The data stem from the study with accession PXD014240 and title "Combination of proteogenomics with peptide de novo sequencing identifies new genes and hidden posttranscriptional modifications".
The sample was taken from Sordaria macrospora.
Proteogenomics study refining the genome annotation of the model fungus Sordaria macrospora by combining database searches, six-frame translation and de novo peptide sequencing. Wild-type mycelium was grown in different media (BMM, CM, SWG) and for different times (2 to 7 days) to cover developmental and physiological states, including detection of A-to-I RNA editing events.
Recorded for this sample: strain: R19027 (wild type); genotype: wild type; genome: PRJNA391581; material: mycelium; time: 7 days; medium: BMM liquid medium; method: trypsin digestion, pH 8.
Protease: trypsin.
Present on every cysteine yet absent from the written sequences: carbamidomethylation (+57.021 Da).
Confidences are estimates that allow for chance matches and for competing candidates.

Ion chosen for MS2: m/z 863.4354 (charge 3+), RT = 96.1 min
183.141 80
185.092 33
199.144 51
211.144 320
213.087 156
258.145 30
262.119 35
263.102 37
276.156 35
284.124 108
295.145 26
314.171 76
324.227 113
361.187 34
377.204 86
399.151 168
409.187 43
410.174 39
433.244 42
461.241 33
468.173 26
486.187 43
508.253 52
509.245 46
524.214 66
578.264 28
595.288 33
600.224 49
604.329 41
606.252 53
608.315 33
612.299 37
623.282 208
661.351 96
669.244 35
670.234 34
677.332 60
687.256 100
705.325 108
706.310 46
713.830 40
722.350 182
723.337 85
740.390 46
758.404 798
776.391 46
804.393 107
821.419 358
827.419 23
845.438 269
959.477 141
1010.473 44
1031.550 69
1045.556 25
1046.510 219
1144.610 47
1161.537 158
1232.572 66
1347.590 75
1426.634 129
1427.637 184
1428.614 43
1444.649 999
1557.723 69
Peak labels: y2 at 276.16, y3 at 377.20, y6 at 604.33, y7 at 661.35, y8 at 758.40, y9 at 845.44, y10 at 959.48, y11 at 1046.51, y12 at 1161.54, y13 at 1232.57, y14 at 1347.59, y15 at 1444.65, y16 at 1557.72, b2 at 199.14, b3 at 314.17, b4 at 461.24, b5 at 608.32, b6 at 722.35, b7 at 821.42, b9 at 1031.55, y2-18 at 258.15, y8-18 at 740.39, y9-18 at 827.42, y15-18 at 1426.63, y15-17 at 1427.64, y15-18(2+) at 713.83, b6-17 at 705.33, b7-17 at 804.39, a4 at 433.24, internal-SP at 185.09, internal-PL at 211.14, internal-PD at 213.09, internal-FN at 262.12, internal-DF at 263.10, internal-PDA at 284.12, internal-FF at 295.15, internal-PLI at 324.23, internal-FNV at 361.19, internal-PDAD at 399.15, internal-FFN at 409.19, internal-DFF at 410.17, internal-FFNV at 508.25, internal-DFFN at 524.21, internal-PDADSN at 600.22
Sequence: VVDFFNVPLIPDADSNSPGGGLTEK
Certainty: secure, 99%
Formula: C116H178N28O39 | Calculated monoisotopic mass: 2587.2806 Da | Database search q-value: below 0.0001 | Protein match: PLP-dependent transferase (SMACR_08048, A0A8S8ZRG2) | Organism: Sordaria macrospora | Measured neutral mass: 2587.284 Da | Order not fixed by the main ion series: P8-L9, G20-L22, E24-K25